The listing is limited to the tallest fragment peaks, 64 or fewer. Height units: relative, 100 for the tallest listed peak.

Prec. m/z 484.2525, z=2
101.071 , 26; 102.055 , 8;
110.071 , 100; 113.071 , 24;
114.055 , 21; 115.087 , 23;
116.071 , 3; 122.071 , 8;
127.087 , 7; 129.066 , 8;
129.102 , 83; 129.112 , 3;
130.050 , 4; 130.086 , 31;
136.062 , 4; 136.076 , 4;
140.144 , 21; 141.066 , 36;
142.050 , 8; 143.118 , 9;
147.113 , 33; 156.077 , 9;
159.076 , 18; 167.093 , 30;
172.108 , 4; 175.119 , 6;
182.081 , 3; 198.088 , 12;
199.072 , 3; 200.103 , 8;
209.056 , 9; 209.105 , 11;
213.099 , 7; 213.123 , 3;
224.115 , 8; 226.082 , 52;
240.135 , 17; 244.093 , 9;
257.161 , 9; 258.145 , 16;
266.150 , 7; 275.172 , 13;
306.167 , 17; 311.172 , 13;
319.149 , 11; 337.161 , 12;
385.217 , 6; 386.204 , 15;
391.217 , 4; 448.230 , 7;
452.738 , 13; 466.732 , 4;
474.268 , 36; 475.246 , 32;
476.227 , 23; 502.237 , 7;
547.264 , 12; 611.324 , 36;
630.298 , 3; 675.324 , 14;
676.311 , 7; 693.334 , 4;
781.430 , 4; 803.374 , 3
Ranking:
* [+57.0215]-EGIHAQQK, 0.65
* E[+57.0215]GIHAQQK, 0.25
The peaks do not settle the modification site.
From protein: Alpha-S1-casein (CSN1S1, P02662)
Species: Bos taurus
Observed mass: 966.490 Da
Ions assigned, assuming the first: {"147.113": "y1+ +K", "275.172": "y2+ +Q", "474.268": "y4+ +AQ", "611.324": "y5+ +H", "306.167": "y5++", "781.430": "y7+ +GI", "391.217": "y7++", "244.093": "b2+ +[+57.0215]-EG", "693.334": "b6+", "129.102": "y1-H2O+", "130.086": "y1-NH3+", "257.161": "y2-H2O+", "258.145": "y2-NH3+", "385.217": "y3-H2O+", "386.204": "y3-NH3+", "226.082": "b2-H2O+", "476.227": "b4-H2O+", "547.264": "b5-H2O+", "675.324": "b6-H2O+", "676.311": "b6-NH3+", "803.374": "b7-H2O+", "159.076": "a1+", "475.246": "precursor-H2O++", "172.108": "internal AQ-CO", "200.103": "internal AQ", "209.105": "internal HA", "337.161": "internal HAQ", "101.071": "immonium Q", "102.055": "immonium E", "110.071": "immonium H"}

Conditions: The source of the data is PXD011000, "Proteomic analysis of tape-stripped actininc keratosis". The biological material was derived from Homo sapiens. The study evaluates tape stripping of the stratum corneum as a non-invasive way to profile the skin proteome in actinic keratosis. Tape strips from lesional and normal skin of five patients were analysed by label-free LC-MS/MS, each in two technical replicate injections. Sample conditions: material: skin stratum corneum (tape strip); clinical group: actinic keratosis lesion. Enzyme: trypsin. How were the spectra acquired? On Q Exactive, using HCD.